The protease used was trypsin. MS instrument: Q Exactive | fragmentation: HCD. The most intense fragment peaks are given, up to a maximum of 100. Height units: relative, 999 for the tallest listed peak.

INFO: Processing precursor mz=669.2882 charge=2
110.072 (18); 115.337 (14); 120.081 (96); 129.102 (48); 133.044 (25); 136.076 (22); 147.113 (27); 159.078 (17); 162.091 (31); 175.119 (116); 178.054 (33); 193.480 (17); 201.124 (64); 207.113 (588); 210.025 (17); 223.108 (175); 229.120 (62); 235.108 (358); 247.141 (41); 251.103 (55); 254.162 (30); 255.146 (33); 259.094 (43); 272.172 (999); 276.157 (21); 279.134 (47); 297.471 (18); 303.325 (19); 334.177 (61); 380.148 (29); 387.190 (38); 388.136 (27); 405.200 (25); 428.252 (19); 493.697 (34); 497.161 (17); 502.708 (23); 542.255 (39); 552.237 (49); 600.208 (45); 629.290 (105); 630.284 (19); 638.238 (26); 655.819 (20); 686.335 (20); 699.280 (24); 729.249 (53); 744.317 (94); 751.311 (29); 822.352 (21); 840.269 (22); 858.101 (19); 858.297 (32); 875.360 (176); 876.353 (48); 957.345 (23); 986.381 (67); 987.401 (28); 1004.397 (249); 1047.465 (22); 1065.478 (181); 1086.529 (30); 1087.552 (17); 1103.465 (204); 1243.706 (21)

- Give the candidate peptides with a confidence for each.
  SFVEMDSHEEK (confident)

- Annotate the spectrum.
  {"147.113": "y1", "276.157": "y2", "405.200": "y3", "542.255": "y4", "629.290": "y5", "744.317": "y6", "875.360": "y7", "1004.397": "y8", "502.708": "y8++", "1103.465": "y9", "552.237": "y9++", "235.108": "b2", "334.177": "b3", "129.102": "y1-H2O", "387.190": "y3-H2O", "986.381": "y8-H2O", "493.697": "y8-H2O++", "207.113": "a2", "201.124": "internal VE-CO", "229.120": "internal VE", "259.094": "internal EE", "110.072": "imm H", "120.081": "imm F"}